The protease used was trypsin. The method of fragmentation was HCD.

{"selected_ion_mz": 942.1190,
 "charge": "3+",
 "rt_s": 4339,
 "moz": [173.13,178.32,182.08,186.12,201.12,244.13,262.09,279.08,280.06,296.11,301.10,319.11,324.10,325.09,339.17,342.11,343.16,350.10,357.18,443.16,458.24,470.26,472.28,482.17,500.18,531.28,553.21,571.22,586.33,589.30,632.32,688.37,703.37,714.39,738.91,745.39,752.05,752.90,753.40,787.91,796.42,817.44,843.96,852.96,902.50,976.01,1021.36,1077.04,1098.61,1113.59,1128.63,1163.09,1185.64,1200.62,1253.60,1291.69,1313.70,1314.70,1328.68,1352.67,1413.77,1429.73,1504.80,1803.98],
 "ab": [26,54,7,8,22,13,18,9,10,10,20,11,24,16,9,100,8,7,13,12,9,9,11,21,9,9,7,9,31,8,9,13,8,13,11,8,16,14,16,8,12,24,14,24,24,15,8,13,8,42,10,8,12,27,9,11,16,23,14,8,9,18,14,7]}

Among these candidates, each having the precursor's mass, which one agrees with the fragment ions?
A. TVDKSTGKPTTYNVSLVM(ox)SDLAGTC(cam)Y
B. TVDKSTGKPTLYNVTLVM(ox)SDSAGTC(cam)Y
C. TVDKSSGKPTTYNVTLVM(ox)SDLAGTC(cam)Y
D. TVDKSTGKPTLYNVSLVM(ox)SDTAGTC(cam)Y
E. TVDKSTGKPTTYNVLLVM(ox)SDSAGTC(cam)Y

D
Totals of matched b and y ions: 10 for A, 15 for B, 8 for C, 22 for D and 10 for E.

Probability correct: 99%
Fragment matches: a2 173.13 | y1 182.08 | int. GK 186.12 | b2 201.12 | int. DK 244.13 | int. TC(cam) 262.09 | int. GTC(cam)-H2O 301.10 | int. GTC(cam) 319.11 | y2-H2O 324.10 | y2 342.11 | int. M(ox)SD 350.10 | y3 443.16 | y4-H2O 482.17 | y4 500.18 | b5 531.28 | y5-H2O 553.21 | y5 571.22 | int. PTLYN 589.30 | b6 632.32 | int. PTLYNV 688.37 | b13^2+ 703.37 | b14^2+ 752.90 | b14^2+ M+1 753.40 | b15-NH3^2+ 787.91 | b15^2+ 796.42 | b8 817.44 | b16-H2O^2+ 843.96 | b16^2+ 852.96 | b17^2+ 902.50 | b18^2+ 976.01 | y9 1021.36 | b20^2+ 1077.04 | b11 1128.63 | b22^2+ 1163.09 | b12 1291.69 | b14 1504.80 | b17 1803.98